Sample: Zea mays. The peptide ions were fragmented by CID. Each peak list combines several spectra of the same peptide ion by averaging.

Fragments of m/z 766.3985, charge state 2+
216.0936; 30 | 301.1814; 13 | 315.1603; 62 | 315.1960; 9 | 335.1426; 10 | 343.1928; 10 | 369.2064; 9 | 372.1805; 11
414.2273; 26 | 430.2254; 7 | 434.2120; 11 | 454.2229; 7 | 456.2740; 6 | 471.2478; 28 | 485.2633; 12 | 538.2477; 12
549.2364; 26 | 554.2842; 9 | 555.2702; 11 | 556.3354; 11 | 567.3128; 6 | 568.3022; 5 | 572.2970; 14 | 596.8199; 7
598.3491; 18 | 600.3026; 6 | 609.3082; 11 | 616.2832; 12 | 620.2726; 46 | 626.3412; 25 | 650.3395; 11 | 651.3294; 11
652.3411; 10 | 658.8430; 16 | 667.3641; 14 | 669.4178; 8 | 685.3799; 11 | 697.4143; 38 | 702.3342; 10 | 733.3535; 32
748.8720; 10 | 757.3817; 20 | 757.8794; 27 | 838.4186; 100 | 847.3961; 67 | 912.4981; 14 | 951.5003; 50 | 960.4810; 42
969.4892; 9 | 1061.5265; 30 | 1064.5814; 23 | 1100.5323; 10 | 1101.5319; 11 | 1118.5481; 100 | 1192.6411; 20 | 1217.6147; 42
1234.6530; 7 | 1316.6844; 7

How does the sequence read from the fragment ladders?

Precursor neutral mass is 1530.782 Da (m/z 766.3985, charge state 2+).

The y-ion series, read from the C-terminus, with a start of 19.018 (water plus a proton):
y? 335.1426: +316.1248 = a gap (residues unknown)
y? 434.2120: +99.0694 = V
y? 549.2364: +115.0244 = D
y? 620.2726: +71.0362 = A
y? 733.3535: +113.0809 = L/I
y? 847.3961: +114.0426 = N
y? 960.4810: +113.0849 = L/I
y? 1061.5265: +101.0455 = T
y? 1118.5481: +57.0216 = G
y? 1217.6147: +99.0666 = V
y? 1316.6844: +99.0697 = V
From the final y ion to the full peptide (MH+): 215.11 = a gap that could be N + T, or Q + S

The b series is read from the N-terminus and starts from a proton (1.007):
b2 216.0936: +215.0863 = a gap that could be N + T, or Q + S
b3 315.1603: +99.0667 = V
b4 414.2273: +99.0670 = V
b5 471.2478: +57.0205 = G
b6 572.2970: +101.0492 = T
b7 685.3799: +113.0829 = L/I
b9 912.4981: +227.1182 = a gap that could be L/I + N, or Q + V

Combined: [215.0863 Da]VVGTLNLADV[316.1248 Da]. These steps give only the mass of each gap. L stands for leucine or isoleucine, which have the same mass.

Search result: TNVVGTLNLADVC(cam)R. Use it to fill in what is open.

215.0863: TN, 215.091 by calculation
316.1248: C(cam)R, 316.132 by calculation
The peptide's calculated mass is 1530.782 Da.

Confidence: very high
Assignments: 216.09 b(2) | 315.16 b(3) | 335.14 y(2) | 414.23 b(4) | 434.21 y(3) | 454.22 b(5)-NH3 | 471.25 b(5) | 549.24 y(4) | 554.28 b(6)-H2O | 555.27 b(6)-NH3 | 572.30 b(6) | 600.30 y(11)-H2O²⁺ | 609.31 y(11)²⁺ | 620.27 y(5) | 650.34 y(12)-NH3²⁺ | 658.84 y(12)²⁺ | 667.36 b(7)-H2O | 685.38 b(7) | 733.35 y(6) | 757.38 prec-H2O²⁺ | 757.88 prec-NH3²⁺ | 847.40 y(7) | 912.50 b(9) | 960.48 y(8) | 1061.53 y(9) | 1100.53 y(10)-H2O | 1101.53 y(10)-NH3 | 1118.55 y(10) | 1217.61 y(11) | 1316.68 y(12)